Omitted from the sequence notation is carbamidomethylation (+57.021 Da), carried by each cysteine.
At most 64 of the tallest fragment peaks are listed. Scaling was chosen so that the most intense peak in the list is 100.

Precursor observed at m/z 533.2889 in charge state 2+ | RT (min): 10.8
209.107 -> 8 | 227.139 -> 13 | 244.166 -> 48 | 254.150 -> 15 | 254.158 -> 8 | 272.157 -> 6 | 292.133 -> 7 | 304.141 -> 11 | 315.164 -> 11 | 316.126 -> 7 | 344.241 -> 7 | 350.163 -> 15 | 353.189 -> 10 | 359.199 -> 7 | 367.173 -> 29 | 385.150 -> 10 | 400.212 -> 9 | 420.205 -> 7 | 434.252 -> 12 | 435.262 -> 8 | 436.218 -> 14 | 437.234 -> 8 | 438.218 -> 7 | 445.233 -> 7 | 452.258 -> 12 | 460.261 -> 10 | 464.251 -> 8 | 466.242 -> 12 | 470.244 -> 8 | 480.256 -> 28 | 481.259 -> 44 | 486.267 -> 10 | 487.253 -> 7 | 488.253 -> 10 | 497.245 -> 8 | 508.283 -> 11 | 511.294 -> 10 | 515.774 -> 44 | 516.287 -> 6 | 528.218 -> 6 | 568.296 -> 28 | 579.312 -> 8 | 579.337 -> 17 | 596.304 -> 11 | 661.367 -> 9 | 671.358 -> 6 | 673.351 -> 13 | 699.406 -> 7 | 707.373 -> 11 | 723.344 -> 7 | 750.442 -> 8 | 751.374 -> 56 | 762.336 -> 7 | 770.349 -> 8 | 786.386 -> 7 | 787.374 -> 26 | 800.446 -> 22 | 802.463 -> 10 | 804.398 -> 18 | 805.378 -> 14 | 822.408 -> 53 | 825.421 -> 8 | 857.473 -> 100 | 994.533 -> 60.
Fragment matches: 209.107 (b_2); 227.139 (y_2-NH3); 244.166 (y_2); 359.199 (y_3); 367.173 (b_4); 480.256 (b_5); 487.253 (y_4); 699.406 (y_6); 707.373 (b_7); 800.446 (y_7); 804.398 (b_8-H2O); 805.378 (b_8-NH3); 822.408 (b_8); 857.473 (y_8); 994.533 (y_9)
Call: AHGTLVQDPK
Match confidence: 0.99
Other possibilities: -
Modified residues: none
Error: +1.7 ppm
Bond coverage: 8 of 9
From protein: Uncharacterized protein (BruAb1_0419, Q57EW8)
Organism: Brucella abortus
Measured neutral mass: 1064.563 Da
Order not shown by the fragments: P9-K10

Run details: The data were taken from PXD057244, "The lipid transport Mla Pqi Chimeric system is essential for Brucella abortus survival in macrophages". Taxon: Brucella abortus. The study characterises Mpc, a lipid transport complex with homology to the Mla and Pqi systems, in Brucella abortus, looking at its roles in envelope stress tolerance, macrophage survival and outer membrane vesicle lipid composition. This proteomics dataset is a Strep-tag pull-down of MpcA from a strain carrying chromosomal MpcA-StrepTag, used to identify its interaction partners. Experimental condition: material: cell lysate; extract: Strep-tag affinity pull-down of MpcA (MagStrep XT beads). Digestion: trypsin. The instrument used was timsTOF Pro.